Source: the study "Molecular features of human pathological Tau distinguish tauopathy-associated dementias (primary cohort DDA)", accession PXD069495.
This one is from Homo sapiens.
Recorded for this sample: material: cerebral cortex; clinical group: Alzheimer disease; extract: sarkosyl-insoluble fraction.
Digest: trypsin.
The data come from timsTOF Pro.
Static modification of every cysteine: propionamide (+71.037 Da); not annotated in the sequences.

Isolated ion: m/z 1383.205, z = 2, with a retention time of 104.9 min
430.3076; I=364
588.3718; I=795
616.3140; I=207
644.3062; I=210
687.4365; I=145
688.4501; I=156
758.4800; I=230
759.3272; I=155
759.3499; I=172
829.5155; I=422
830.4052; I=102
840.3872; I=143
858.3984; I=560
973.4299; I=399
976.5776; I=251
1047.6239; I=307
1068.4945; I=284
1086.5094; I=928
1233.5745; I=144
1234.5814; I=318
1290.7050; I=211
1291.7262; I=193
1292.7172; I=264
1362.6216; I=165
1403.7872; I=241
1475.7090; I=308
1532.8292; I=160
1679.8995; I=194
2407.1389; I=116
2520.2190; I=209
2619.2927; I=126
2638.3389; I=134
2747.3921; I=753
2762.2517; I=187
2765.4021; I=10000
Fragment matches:
430.3076 → y4
588.3718 → y6
687.4365 → y7
758.4800 → y8
829.5155 → y9
976.5776 → y10
1047.6239 → y11
1290.7050 → y13
1403.7872 → y14
1532.8292 → y15
1679.8995 → y16
644.3062 → b6
759.3272 → b7
858.3984 → b8
973.4299 → b9
1086.5094 → b10
1233.5745 → b11
1362.6216 → b12
1475.7090 → b13
2407.1389 → b23
2520.2190 → b24
2619.2927 → b25
840.3872 → b8-H2O
1068.4945 → b10-H2O
830.4052 → a8
2765.4021 → p
Candidates, best first:
#1 AGWSLEDVDIFEINEAFAAVSAAIVK (99%)
Modified residues: none | Molecular formula: C127H193N29O40 | Calculated mass: 2764.3960 Da | Backbone bonds with an ion: 18 of 25 | From protein: Acetyl-CoA acetyltransferase, cytosolic (ACAT2, Q9BWD1) | Position in protein: 308-333 | Residues the ladder does not order: A1-E6, N14-E15, S21-A22